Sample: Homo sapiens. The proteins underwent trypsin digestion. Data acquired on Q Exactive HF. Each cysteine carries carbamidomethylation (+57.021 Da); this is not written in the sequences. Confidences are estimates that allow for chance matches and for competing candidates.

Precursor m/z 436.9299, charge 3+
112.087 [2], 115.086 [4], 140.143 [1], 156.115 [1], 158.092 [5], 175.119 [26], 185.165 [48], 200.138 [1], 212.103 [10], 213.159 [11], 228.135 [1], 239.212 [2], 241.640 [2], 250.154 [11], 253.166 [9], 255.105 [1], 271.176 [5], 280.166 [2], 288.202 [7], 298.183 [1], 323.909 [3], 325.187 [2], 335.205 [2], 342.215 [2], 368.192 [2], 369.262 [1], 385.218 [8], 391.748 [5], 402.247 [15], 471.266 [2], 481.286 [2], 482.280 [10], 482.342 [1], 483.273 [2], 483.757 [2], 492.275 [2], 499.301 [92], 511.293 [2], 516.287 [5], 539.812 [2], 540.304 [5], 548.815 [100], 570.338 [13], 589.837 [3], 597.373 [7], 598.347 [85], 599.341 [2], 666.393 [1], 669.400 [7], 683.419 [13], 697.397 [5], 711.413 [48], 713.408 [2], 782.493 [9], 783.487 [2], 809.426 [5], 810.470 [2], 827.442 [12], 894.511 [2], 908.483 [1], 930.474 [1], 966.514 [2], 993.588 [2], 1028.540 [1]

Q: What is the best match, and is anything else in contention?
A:
- IVLRDNVPNLR, probability 0.99

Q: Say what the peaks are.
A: 548.82 [y9 2+], 499.30 [y4], 598.35 [y10 2+], 185.17 [a2], 711.41 [b6], 175.12 [y1], 402.25 [y3], 683.42 [a6], 827.44 [y7], 213.16 [b2], 250.15 [y4 2+], 212.10 [internal PN], 482.28 [y4-NH3], 782.49 [a7], 385.22 [y3-NH3], 288.20 [y2], 597.37 [b5], 158.09 [y1-NH3], 540.30 [y9-NH3 2+], 809.43 [y7-H2O], 271.18 [y2-NH3], 589.84 [y10-NH3 2+], 325.19 [internal PNL], 483.76 [y8-NH3 2+], 241.64 [y4-NH3 2+], 810.47 [b7], 492.28 [y8 2+], 966.51 [y8-NH3], 112.09 [immonium R-NH3], 511.29 [b9 2+], 483.27 [y8-H2O 2+], 481.29 [y4-H2O], 539.81 [y9-H2O 2+], 482.34 [b4], 369.26 [internal VLR], 200.14 [internal NL-CO], 228.14 [internal NL]